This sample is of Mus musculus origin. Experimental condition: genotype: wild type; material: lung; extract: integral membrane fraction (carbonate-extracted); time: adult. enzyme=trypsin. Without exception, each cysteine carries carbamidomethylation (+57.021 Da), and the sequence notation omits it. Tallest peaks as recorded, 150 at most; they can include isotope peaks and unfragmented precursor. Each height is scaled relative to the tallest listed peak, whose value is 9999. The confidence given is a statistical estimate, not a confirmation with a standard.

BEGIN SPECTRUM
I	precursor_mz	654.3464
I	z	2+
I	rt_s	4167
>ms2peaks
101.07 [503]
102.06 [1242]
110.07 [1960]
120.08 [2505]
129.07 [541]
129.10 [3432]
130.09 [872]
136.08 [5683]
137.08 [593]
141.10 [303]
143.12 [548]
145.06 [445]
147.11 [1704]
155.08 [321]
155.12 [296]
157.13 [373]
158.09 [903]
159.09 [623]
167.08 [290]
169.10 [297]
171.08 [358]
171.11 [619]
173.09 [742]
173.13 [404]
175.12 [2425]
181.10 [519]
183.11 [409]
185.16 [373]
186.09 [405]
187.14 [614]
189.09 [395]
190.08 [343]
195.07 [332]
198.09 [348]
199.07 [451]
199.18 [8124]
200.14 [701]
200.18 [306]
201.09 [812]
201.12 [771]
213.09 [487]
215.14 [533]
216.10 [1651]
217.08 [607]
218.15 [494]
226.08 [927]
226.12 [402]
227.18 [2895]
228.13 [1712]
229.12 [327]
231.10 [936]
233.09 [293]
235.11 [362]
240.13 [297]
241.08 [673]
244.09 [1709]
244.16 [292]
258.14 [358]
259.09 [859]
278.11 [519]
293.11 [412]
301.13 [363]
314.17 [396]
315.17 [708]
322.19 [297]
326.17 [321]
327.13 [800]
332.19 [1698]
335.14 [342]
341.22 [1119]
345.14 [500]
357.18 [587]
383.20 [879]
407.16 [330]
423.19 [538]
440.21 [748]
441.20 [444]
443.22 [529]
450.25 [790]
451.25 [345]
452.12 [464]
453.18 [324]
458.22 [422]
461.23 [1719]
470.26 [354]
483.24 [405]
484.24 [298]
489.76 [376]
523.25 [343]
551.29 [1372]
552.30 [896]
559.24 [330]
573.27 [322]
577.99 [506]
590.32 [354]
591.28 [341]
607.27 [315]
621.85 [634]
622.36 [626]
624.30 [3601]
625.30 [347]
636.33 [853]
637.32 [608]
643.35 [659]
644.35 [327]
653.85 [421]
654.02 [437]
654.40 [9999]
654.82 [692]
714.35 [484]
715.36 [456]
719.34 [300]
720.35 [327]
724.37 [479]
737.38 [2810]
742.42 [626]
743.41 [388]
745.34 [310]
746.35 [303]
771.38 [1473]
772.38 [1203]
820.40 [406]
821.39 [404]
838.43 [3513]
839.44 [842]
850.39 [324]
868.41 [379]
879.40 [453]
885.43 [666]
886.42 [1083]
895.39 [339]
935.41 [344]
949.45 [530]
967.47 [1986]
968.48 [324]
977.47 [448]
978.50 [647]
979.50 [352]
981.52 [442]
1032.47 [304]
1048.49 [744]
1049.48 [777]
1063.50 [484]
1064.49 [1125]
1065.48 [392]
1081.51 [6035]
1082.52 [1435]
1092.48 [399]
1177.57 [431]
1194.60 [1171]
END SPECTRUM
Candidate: ILNETLYENAK
ID confidence: 0.99
Precursor mass error: +1.0 ppm
Explained intensity: 53%
Backbone bonds with an ion: 10 of 10
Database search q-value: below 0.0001
Taxon: Mus musculus
Residues whose order the peaks leave open: none
Assignments: 147.11 y(1)+ +K | 218.15 y(2)+ +A | 332.19 y(3)+ +N | 461.23 y(4)+ +E | 624.30 y(5)+ +Y | 737.38 y(6)+ +L | 838.43 y(7)+ +T | 967.47 y(8)+ +E | 1081.51 y(9)+ +N | 1194.60 y(10)+ +L | 227.18 b(2)+ +IL | 341.22 b(3)+ +N | 470.26 b(4)+ +E | 129.10 y(1)-H2O+ | 130.09 y(1)-NH3+ | 200.14 y(2)-H2O+ | 201.12 y(2)-NH3+ | 315.17 y(3)-NH3+ | 443.22 y(4)-H2O+ | 607.27 y(5)-NH3+ | 720.35 y(6)-NH3+ | 949.45 y(8)-H2O+ | 1063.50 y(9)-H2O+ | 1064.49 y(9)-NH3+ | 1177.57 y(10)-NH3+ | 199.18 a(2)+ | 158.09 int NA-CO | 186.09 int NA | 187.14 int TL-CO | 213.09 int ET-H2O | 215.14 int TL | 216.10 int NE-CO | 226.08 int NE-H2O | 228.13 int LN | 231.10 int ET | 244.09 int NE | 293.11 int YE | 327.13 int NET-H2O | 345.14 int NET | 357.18 int LNE | 407.16 int YEN | 458.22 int LNET | 102.06 imm E | 136.08 imm Y | 137.08 imm Y iso1 | 200.18 a(2)+ iso1 | 625.30 y(5)+ iso1 | 839.44 y(7)+ iso1 | 968.48 y(8)+ iso1 | 1065.48 y(9)-NH3+ iso1 | 1082.52 y(9)+ iso1